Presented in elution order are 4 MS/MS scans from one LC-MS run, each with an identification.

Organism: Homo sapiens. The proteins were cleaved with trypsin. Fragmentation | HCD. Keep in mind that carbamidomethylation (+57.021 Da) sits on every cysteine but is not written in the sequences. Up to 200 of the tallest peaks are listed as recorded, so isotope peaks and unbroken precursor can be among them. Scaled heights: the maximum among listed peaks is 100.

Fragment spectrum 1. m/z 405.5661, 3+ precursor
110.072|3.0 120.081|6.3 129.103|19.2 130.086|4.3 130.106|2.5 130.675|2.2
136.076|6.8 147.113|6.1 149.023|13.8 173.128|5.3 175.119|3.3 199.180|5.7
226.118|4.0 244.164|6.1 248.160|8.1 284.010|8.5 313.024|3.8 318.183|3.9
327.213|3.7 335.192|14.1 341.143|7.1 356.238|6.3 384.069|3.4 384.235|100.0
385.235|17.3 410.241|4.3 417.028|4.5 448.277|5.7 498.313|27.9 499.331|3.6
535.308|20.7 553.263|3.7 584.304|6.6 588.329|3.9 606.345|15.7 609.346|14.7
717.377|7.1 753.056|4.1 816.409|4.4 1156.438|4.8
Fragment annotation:
147.113	y1+ +K
248.160	y2+ +T
335.192	y3+ +S
448.277	y4+ +L
535.308	y5+ +S
606.345	y6+ +A
327.213	b3+ +RLG
384.235	b4+ +G
609.346	b6+ +PQ
129.103	y1-H2O+
130.086	y1-NH3+
588.329	y6-H2O+
717.377	y7-NH3+
356.238	a4+
226.118	int. PQ
584.304	int. PQASLS
130.106	y1-H2O+ M+1
385.235	b4+ M+1
Peptide candidates:
1. RLGGPQASLSTK (confident, 99%)
Modified residues: none
Taxon: Homo sapiens

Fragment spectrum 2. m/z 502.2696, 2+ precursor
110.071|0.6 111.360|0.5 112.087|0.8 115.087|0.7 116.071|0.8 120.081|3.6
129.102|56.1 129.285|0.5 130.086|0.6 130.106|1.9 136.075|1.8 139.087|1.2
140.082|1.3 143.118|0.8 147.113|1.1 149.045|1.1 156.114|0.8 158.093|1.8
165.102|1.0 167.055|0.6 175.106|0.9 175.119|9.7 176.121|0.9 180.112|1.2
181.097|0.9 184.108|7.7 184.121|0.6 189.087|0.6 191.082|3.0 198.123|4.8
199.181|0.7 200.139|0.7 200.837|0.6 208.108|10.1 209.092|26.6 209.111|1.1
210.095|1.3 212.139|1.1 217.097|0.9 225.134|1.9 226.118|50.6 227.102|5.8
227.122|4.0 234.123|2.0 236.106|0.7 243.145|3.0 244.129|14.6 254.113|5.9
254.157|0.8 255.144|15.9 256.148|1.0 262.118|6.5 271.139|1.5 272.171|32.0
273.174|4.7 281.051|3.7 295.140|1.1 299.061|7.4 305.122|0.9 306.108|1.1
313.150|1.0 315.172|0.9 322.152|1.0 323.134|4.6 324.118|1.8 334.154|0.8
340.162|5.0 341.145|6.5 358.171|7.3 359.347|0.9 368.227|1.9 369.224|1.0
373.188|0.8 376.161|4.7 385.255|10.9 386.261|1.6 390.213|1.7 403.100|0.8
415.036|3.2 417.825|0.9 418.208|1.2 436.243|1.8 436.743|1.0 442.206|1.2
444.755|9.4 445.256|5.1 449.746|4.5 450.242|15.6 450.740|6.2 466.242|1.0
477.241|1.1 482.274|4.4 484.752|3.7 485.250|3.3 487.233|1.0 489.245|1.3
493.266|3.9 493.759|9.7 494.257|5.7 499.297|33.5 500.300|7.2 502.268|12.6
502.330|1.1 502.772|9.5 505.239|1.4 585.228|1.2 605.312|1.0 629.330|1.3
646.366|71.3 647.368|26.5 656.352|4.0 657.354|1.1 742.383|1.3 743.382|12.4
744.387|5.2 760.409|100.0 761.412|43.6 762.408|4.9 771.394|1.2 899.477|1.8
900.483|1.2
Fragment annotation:
175.119	y1+ +R
272.171	y2+ +P
385.255	y3+ +L
499.297	y4+ +N
646.366	y5+ +F
760.409	y6+ +N
444.755	y7++ +K
244.129	b2+ +DK
358.171	b3+ +N
505.239	b4+ +F
158.093	y1-NH3+
255.144	y2-NH3+
368.227	y3-NH3+
482.274	y4-NH3+
315.172	y5-NH3++
743.382	y6-NH3+
436.243	y7-NH3++
226.118	b2-H2O+
227.102	b2-NH3+
340.162	b3-H2O+
341.145	b3-NH3+
487.233	b4-H2O+
477.241	a4+
493.266	precursor-H2O++
493.759	precursor-NH3++
502.268	precursor++
234.123	int. NF-CO
243.145	int. KN
262.118	int. NF
376.161	int. NFN
390.213	int. KNF
489.245	int. NFNL
112.087	imm R-NH3
120.081	imm F
176.121	y1+ M+1
227.122	b2-H2O+ M+1
256.148	y2-NH3+ M+1
273.174	y2+ M+1
386.261	y3+ M+1
436.743	y7-NH3++ M+1
445.256	y7++ M+1
494.257	precursor-NH3++ M+1
500.300	y4+ M+1
502.772	precursor++ M+1
647.368	y5+ M+1
744.387	y6-NH3+ M+1
761.412	y6+ M+1
Peptide candidates:
1. DKNFNLPR (confident, 99%)
Modified residues: none
Taxon: Homo sapiens

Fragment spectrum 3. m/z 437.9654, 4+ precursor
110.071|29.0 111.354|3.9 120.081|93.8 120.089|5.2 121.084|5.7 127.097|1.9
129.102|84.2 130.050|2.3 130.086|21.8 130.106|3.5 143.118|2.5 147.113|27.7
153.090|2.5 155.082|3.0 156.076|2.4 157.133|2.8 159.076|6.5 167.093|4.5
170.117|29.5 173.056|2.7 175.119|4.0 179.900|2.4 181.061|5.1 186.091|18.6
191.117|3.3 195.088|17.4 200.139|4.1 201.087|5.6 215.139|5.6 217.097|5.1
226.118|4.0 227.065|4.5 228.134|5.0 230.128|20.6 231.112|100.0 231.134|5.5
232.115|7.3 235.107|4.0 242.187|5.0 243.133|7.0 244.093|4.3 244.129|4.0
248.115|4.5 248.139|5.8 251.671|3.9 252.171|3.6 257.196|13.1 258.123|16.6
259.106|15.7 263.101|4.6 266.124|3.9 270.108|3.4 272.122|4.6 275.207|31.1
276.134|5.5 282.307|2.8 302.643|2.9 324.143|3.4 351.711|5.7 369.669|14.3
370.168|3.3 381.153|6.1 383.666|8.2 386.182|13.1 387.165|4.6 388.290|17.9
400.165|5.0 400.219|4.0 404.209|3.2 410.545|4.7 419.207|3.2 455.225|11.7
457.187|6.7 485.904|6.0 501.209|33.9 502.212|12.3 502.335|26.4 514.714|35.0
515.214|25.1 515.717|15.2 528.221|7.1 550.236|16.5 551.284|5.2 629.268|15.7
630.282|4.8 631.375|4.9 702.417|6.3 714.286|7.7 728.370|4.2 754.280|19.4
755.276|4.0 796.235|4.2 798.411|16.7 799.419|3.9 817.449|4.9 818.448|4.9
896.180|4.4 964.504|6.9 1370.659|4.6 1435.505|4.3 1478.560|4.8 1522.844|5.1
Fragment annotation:
147.113	y1+ +K
275.207	y2+ +K
388.290	y3+ +I
502.335	y4+ +N
251.671	y4++
631.375	y5+ +E
702.417	y6+ +A
351.711	y6++
817.449	y7+ +D
964.504	y8+ +F
551.284	y9++ +H
410.545	y11+++ +AG
276.134	b2+ +QF
129.102	y1-H2O+
130.086	y1-NH3+
257.196	y2-H2O+
400.219	y7-H2O++
258.123	b2-H2O+
259.106	b2-NH3+
386.182	b3-H2O+
387.165	b3-NH3+
501.209	b4-H2O+
629.268	b6-H2O+
383.666	b7-H2O++
514.714	b9-H2O++
550.236	b10-H2O++
248.139	a2+
167.093	int. GH-CO
195.088	int. GH
200.139	int. NI-CO
201.087	int. AE
228.134	int. NI
235.107	int. FD-CO
242.187	int. IK
244.093	int. QD
263.101	int. FD
266.124	int. AGH
381.153	int. DAGH
110.071	imm H
120.081	imm F
121.084	imm F M+1
130.106	y1-H2O+ M+1
252.171	y4++ M+1
502.212	b4-H2O+ M+1
515.214	b9-H2O++ M+1
515.717	b9-H2O++ M+2
818.448	y7+ M+1
Peptide candidates:
1. QFQDAGHFDAENIKK via the M+1 peak (fairly confident, 90%)
Modified residues: none
Taxon: Homo sapiens

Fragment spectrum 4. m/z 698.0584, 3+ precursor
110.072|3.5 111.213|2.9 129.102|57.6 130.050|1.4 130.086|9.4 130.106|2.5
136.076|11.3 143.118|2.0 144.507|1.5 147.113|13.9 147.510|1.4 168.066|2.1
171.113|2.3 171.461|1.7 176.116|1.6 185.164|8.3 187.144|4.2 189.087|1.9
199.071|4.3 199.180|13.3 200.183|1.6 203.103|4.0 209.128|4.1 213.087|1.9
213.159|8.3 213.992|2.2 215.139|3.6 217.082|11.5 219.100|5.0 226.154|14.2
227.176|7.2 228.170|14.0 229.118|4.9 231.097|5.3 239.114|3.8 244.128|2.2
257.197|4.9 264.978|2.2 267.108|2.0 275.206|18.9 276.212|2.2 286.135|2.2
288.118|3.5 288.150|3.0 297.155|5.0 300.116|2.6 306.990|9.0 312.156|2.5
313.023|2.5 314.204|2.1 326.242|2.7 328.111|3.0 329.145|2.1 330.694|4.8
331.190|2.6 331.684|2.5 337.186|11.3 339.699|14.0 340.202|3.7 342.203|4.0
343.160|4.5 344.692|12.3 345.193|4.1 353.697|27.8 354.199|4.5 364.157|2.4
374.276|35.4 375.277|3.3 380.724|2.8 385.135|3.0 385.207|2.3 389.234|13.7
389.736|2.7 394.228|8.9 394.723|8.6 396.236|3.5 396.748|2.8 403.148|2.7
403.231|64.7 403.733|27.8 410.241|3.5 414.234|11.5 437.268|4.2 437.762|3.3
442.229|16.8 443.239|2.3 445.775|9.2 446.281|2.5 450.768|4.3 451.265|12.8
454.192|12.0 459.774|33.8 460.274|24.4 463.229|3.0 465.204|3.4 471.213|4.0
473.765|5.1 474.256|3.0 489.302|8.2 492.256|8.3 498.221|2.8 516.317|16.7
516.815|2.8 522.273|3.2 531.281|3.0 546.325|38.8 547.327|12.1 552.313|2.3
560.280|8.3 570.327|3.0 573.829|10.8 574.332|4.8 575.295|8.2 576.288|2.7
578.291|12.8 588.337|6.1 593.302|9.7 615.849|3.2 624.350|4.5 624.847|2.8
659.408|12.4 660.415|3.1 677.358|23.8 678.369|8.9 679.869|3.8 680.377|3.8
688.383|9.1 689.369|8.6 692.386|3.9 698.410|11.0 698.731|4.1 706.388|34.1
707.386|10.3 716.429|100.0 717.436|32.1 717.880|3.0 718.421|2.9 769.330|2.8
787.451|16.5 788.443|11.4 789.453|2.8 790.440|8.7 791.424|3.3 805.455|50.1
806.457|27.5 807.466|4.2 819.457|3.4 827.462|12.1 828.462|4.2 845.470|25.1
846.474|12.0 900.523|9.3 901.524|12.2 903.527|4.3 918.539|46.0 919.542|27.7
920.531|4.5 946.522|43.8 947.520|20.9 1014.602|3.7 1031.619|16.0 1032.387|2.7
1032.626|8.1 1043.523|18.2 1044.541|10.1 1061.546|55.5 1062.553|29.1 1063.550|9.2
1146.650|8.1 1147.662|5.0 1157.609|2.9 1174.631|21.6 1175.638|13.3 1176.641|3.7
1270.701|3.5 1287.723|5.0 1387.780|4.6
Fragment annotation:
147.113	y1+ +K
275.206	y2+ +K
374.276	y3+ +V
489.302	y4+ +D
546.325	y5+ +G
659.408	y6+ +L
716.429	y7+ +G
845.470	y8+ +E
946.522	y9+ +T
473.765	y9++
1061.546	y10+ +D
531.281	y10++
1174.631	y11+ +L
1287.723	y12+ +L
226.154	b2+ +KP
492.256	b4+ +EH
593.302	b5+ +T
297.155	b5++
706.388	b6+ +L
353.697	b6++
805.455	b7+ +V
403.231	b7++
918.539	b8+ +L
459.774	b8++
1031.619	b9+ +L
516.317	b9++
1146.650	b10+ +D
573.829	b10++
624.350	b11++ +T
129.102	y1-H2O+
130.086	y1-NH3+
257.197	y2-H2O+
827.462	y8-H2O+
414.234	y8-H2O++
522.273	y10-H2O++
1157.609	y11-NH3+
209.128	b2-NH3+
337.186	b3-H2O+
575.295	b5-H2O+
288.150	b5-H2O++
688.383	b6-H2O+
344.692	b6-H2O++
787.451	b7-H2O+
394.228	b7-H2O++
900.523	b8-H2O+
450.768	b8-H2O++
1014.602	b9-NH3+
679.869	b12-H2O++
692.386	precursor-NH3+++
143.118	int. GL-CO
171.113	int. GL
185.164	int. LV-CO
187.144	int. TL-CO
189.087	int. DT-CO
199.071	int. DT-H2O
199.180	int. LL-CO
203.103	int. TE-CO
213.087	int. TE-H2O
213.159	int. LV
215.139	int. TL
217.082	int. DT
227.176	int. LL
228.170	int. VK
229.118	int. LD
231.097	int. TE
239.114	int. HT
267.108	int. EH
288.118	int. TEG
326.242	int. LVL
342.203	int. LLD
343.160	int. GLGD
385.207	int. LGDV
403.148	int. DTEG
451.265	int. HTLV
578.291	int. PEHTL
677.358	int. PEHTLV
110.072	imm H
130.106	y1-H2O+ M+1
200.183	int. LL-CO M+1
276.212	y2+ M+1
345.193	b6-H2O++ M+1
354.199	b6++ M+1
375.277	y3+ M+1
403.733	b7++ M+1
460.274	b8++ M+1
516.815	b9++ M+1
547.327	y5+ M+1
574.332	b10++ M+1
624.847	b11++ M+1
660.415	y6+ M+1
680.377	b12-H2O++ M+1
707.386	b6+ M+1
717.436	y7+ M+1
806.457	b7+ M+1
807.466	b7+ M+2
828.462	y8-H2O+ M+1
846.474	y8+ M+1
919.542	b8+ M+1
947.520	y9+ M+1
1032.626	b9+ M+1
1062.553	y10+ M+1
1063.550	y10+ M+2
1147.662	b10+ M+1
1175.638	y11+ M+1
1176.641	y11+ M+2
Peptide candidates:
1. KPEHTLVLLDTEGLGDVKK (confident, 99%)
Modified residues: none
Taxon: Homo sapiens